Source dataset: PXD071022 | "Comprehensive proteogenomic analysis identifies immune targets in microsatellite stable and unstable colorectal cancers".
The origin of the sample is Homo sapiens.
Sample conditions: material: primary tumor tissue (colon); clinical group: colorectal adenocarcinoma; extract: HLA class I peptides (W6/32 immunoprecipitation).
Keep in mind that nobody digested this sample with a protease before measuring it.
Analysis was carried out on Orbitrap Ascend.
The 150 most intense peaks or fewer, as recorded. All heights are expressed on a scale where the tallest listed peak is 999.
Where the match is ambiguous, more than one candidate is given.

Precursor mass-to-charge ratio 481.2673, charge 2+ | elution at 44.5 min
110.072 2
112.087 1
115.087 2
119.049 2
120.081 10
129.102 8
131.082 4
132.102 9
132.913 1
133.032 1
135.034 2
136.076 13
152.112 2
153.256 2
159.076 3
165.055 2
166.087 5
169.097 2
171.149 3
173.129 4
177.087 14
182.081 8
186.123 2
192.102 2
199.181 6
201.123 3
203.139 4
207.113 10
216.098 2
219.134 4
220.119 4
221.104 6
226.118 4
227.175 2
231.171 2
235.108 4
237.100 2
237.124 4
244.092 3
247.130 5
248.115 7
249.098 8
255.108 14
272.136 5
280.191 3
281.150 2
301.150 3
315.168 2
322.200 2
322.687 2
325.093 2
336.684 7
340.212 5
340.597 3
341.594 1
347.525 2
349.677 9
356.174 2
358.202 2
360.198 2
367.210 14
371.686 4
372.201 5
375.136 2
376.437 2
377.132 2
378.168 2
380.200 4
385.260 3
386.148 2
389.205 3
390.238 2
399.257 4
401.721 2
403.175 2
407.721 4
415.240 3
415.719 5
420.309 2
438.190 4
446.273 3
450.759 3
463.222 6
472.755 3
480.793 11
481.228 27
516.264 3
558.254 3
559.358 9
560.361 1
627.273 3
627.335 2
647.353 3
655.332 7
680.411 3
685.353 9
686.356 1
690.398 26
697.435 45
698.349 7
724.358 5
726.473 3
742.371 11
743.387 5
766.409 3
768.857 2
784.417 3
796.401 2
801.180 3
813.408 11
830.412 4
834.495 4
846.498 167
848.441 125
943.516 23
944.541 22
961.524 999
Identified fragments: 132.10 [y1]; 203.14 [y2]; 446.27 [y4]; 559.36 [y5]; 690.40 [y6]; 846.50 [y7]; 272.14 [b2]; 403.18 [b3]; 516.26 [b4]; 336.68 [b5++]; 380.20 [b6++]; 415.72 [b7++]; 415.24 [y7-NH3++]; 255.11 [b2-NH3]; 386.15 [b3-NH3]; 655.33 [b5-NH3]; 742.37 [b6-NH3]; 371.69 [b6-NH3++]; 813.41 [b7-NH3]; 472.76 [parent-NH3++]; 961.52 [parent]; 112.09 [immonium R-NH3]; 560.36 [y5 isotope]
Sequences that fit:
* DRMLRSAL (probable, 90%)
Mass error: +2.7 ppm; Matched intensity: 69%; Cleavages seen: 7 of 7; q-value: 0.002; Organism: Homo sapiens